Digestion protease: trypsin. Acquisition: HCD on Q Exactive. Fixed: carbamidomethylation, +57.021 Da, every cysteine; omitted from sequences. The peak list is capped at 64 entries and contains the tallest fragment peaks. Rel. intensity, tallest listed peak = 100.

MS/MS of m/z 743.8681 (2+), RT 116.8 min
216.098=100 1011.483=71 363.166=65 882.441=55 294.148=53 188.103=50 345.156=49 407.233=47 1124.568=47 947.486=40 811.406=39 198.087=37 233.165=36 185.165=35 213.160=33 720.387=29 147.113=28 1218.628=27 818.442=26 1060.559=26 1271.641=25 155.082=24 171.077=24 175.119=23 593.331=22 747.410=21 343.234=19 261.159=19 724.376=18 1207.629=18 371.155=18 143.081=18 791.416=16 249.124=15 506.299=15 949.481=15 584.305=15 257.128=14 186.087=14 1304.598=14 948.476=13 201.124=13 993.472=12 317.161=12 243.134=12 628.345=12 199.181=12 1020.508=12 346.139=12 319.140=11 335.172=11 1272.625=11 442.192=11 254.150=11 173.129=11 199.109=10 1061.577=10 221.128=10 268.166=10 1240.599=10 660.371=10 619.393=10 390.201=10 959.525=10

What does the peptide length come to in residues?
It has 13 residues.

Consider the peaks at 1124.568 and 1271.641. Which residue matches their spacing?
The gap is 147.073, which matches phenylalanine (F), residue mass 147.068.

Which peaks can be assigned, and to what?
y1 +K at 147.113, y2 +M[Oxidation] at 294.148, y3 +I at 407.233, y4 +V at 506.299, y5 +S at 593.331, y6 +M at 724.376, y7 +S at 811.406, y8 +A at 882.441, y9 +E at 1011.483, y10 +L at 1124.568, y11 +F at 1271.641, b2 +NT at 216.098, b3 +F at 363.166, y3-64 at 343.234, y3-17 at 390.201, y6-64 at 660.371, y7-64 at 747.410, y8-64 at 818.442, y9-64 at 947.486, y9-18 at 993.472, b2-18 at 198.087, b3-18 at 345.156, b3-17 at 346.139, a2 at 188.103, a3 at 335.172, int(VI-28) at 185.165, int(VI) at 213.160, int(TF-28) at 221.128, int(FL-28) at 233.165, int(LE) at 243.134, int(TF) at 249.124, int(FL) at 261.159

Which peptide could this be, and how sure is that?
NTFLEASMSVIM[Oxidation]K
Chance of being right: 99%
Not ruled out: none

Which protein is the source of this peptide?
All-trans-retinol 13,14-reductase (Retsat, A0ABK0LTG2), residues 490 to 502.

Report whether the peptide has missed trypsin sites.
None.

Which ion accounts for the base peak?
For m/z 216.098, the assignment is b2: the first 2 residues (NT), charge 1+.